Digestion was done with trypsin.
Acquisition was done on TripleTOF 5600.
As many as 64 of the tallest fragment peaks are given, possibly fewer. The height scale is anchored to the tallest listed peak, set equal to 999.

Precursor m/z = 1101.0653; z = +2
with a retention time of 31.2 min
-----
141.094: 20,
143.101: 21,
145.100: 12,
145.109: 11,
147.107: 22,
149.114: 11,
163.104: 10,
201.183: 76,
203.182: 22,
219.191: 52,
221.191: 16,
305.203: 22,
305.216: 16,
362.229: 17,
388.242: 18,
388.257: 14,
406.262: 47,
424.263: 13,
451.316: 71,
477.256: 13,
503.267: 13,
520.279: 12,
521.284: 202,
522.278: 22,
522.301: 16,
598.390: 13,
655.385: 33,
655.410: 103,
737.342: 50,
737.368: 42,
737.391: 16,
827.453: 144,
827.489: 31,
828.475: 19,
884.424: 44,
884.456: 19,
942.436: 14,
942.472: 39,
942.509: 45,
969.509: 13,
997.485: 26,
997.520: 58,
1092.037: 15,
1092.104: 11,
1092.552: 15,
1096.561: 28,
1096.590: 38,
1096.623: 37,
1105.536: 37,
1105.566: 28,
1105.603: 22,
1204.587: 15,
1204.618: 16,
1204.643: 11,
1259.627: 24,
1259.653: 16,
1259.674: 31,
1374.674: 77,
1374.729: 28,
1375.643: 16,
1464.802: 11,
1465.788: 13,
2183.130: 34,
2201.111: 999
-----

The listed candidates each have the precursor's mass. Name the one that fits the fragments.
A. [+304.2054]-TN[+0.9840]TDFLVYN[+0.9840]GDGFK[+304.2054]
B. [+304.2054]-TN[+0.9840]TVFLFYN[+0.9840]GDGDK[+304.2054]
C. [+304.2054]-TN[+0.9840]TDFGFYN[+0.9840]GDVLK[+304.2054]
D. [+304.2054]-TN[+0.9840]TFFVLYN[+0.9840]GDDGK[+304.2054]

Answer: A
Number of matched b and y ions: 15 for A, 3 for B, 5 for C and 3 for D.

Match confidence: 99%
Fragment annotation: 521.284 -> b2 | 827.453 -> y5 | 655.410 -> y3 | 1374.674 -> b9 | 451.316 -> y1 | 997.520 -> b6 | 406.262 -> b1 | 884.424 -> b5 | 737.368 -> b4 | 942.472 -> y6 | 1096.590 -> b7 | 1105.536 -> y7 | 305.216 -> intact tag | 1259.653 -> b8 | 1204.618 -> y8 | 1092.552 -> prec-NH3 2+ | 503.267 -> b2-H2O | 598.390 -> y2